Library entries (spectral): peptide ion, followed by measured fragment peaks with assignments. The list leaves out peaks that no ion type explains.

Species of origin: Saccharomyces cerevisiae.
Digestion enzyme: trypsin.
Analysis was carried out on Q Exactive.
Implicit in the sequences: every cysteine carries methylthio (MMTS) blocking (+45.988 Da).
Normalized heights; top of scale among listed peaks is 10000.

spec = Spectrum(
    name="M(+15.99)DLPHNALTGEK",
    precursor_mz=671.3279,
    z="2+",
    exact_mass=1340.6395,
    data=[
    (102.055,989,"imm E"),
    (110.071,2571,"imm H"),
    (129.102,4783,"y1-H2O+"),
    (130.086,2493,"y1-NH3+"),
    (147.112,3831,"y1+"),
    (158.092,384,"int. NA-CO"),
    (159.076,307,"int. TG"),
    (185.127,368,"int. AL"),
    (186.086,308,"int. NA"),
    (187.143,4106,"int. LT-CO"),
    (199.070,1173,"b2-CH4SO+"),
    (207.124,445,"int. PH-CO"),
    (215.138,1858,"int. LT"),
    (235.117,1276,"int. PH"),
    (245.058,402,"b2-H2O+"),
    (258.144,527,"y2-H2O+"),
    (263.068,8701,"b2+"),
    (276.153,314,"y2+"),
    (312.154,1996,"b3-CH4SO+"),
    (333.175,1760,"y3+"),
    (348.159,870,"a3+"),
    (376.152,5635,"b3+"),
    (416.211,270,"y4-H2O+"),
    (434.222,2179,"y4+"),
    (483.749,3657,"y9++"),
    (529.295,293,"y5-H2O+"),
    (533.280,1377,"int. PHNAL"),
    (540.291,472,"y10++"),
    (547.304,520,"y5+"),
    (618.346,1887,"y6+"),
    (634.330,443,"int. PHNALT"),
    (639.323,1921,"precursor-CH4SO++"),
    (732.386,3013,"y7+"),
    (795.341,1099,"b7+"),
    (869.436,2656,"y8+"),
    (908.419,1116,"b8+"),
    (948.478,1183,"y9-H2O+"),
    (966.496,10000,"y9+")
]
)
Confidence: 99%